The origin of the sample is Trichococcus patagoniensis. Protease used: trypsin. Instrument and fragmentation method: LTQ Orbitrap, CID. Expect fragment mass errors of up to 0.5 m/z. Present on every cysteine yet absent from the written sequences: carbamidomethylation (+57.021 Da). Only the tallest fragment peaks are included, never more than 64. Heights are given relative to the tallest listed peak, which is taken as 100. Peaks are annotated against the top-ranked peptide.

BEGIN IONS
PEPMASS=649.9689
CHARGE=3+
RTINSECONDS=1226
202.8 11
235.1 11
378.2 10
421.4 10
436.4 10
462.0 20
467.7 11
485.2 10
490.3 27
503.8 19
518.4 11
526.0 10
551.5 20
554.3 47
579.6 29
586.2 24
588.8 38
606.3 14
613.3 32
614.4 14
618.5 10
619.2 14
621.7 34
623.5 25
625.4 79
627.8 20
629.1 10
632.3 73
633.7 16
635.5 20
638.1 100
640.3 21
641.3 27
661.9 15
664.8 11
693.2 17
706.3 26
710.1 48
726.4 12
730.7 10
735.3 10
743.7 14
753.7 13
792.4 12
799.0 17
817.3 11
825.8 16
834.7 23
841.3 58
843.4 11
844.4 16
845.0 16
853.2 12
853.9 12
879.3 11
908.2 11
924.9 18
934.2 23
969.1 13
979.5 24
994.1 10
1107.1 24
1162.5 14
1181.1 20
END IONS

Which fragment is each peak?
235.1 (a2) | 378.2 (b3) | 421.4 (y7++) | 462.0 (y4) | 485.2 (y8++) | 490.3 (b9++) | 554.3 (b10++) | 588.8 (b11-H2O++) | 619.2 (b5) | 621.7 (y11++) | 625.4 (y5) | 706.3 (b6) | 743.7 (b13++) | 792.4 (b14-H2O++) | 841.3 (y7) | 843.4 (y15++) | 908.2 (b8) | 924.9 (y16++) | 979.5 (b9)

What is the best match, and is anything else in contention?
VYDKISSDAQSEYDATR (almost certain, 99%)

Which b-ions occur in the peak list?
b3, b5, b6, b8, b9, b10 and b13.

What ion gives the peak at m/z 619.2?
m/z 619.2 = b5; the first 5 residues (VYDKI), charge 1+.